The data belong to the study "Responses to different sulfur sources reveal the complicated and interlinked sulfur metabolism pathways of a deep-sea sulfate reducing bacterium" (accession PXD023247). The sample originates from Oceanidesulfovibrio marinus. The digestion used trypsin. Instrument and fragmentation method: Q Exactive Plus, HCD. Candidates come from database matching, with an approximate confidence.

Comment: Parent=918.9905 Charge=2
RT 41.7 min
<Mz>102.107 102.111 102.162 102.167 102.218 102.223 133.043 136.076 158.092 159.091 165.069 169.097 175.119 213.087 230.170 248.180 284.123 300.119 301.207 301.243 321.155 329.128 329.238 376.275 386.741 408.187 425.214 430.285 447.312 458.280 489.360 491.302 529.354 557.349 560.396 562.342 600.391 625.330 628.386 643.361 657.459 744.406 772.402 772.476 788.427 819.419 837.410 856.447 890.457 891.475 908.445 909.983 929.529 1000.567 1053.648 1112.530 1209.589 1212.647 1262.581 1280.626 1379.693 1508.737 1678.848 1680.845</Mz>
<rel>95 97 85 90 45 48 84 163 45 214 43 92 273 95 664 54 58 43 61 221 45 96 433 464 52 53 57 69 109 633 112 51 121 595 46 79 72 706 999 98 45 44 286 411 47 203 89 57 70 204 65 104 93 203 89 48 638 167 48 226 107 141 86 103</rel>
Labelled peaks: 175.12 is y1 +R, 425.21 is y3 +SY, 625.33 is y5 +SI, 837.41 is y7 +PD, 908.45 is y8 +A, 1112.53 is y10 +GF, 1209.59 is y11 +P, 1280.63 is y12 +A, 1379.69 is y13 +V, 1508.74 is y14 +E, 329.24 is b1 +[TMT6plex]-V, 458.28 is b2 +E, 557.35 is b3 +V, 628.39 is b4 +A, 929.53 is b7 +PGF, 1000.57 is b8 +A, 1212.65 is b10 +PD, 158.09 is y1-17, 321.16 is y2-17, 408.19 is y3-17, 301.24 is a1, 430.29 is a2, 529.35 is a3, 600.39 is a4, 909.98 is parent-18(2+), 169.10 is internal-AP, 213.09 is internal-PD, 284.12 is internal-APD, 300.12 is internal-PDS, 136.08 is immonium Y, 230.17 is intact tag
Likeliest peptide: [TMT6plex]-VEVAPGFAPDSISYR - confident
Molecular formula: C81[13C]4H130N19[15N]O25
Theoretical neutral mass: 1835.9621 Da
Mass error: +2.4 ppm
Explained intensity: 66%
Bonds covered: 10 of 14
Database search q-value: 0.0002
Protein: biotin carboxylase (DQK91_13285, A0A6P1ZGI6)
Location: 256-270
Species: Oceanidesulfovibrio marinus